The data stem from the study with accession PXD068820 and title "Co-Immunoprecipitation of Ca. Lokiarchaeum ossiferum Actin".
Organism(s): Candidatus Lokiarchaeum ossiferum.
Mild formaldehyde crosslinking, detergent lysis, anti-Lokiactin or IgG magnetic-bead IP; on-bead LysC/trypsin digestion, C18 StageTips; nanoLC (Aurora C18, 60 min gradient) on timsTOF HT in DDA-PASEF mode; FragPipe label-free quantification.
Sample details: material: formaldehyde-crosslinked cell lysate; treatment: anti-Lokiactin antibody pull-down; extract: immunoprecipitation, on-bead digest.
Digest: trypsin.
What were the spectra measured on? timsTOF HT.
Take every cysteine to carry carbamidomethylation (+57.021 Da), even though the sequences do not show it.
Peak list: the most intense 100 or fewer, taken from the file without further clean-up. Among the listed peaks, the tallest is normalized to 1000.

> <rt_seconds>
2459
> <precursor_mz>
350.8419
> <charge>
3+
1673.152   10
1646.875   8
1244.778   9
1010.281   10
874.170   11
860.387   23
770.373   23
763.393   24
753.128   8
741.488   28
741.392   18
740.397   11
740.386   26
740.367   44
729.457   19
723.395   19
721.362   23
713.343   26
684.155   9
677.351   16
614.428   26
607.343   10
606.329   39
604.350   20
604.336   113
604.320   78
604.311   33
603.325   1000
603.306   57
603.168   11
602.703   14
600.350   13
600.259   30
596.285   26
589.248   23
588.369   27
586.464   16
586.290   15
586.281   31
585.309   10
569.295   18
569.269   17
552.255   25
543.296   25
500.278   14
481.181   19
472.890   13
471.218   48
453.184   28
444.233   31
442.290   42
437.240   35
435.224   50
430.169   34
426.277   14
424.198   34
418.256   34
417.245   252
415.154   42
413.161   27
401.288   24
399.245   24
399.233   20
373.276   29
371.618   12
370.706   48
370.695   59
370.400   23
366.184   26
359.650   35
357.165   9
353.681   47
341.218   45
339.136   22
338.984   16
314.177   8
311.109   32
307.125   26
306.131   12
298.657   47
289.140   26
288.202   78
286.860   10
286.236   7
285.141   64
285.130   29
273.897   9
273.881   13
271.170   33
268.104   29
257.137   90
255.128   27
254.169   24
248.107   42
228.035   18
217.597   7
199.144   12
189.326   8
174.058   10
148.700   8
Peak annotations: y2 288.20, y3 417.25, y4 603.33, y5 740.39, y5(2+) 370.70, y6(2+) 444.23, y3-H2O 399.23, y4-H2O 585.31, y4-NH3 586.29, y6-H2O(2+) 435.22, int HWE 453.18, int FHWE 600.26, y5 M+1 741.39
Possible peptides:
1. YFHWELR [almost certain]
Mods: none
Theoretical neutral mass: 1049.5083 Da
Precursor error: -4.2 ppm
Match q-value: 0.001
Source protein: Proline--tRNA ligase (proS, A0ABY6HV82)
Observed mass: 1049.504 Da
Residues whose order the peaks leave open: L6-R7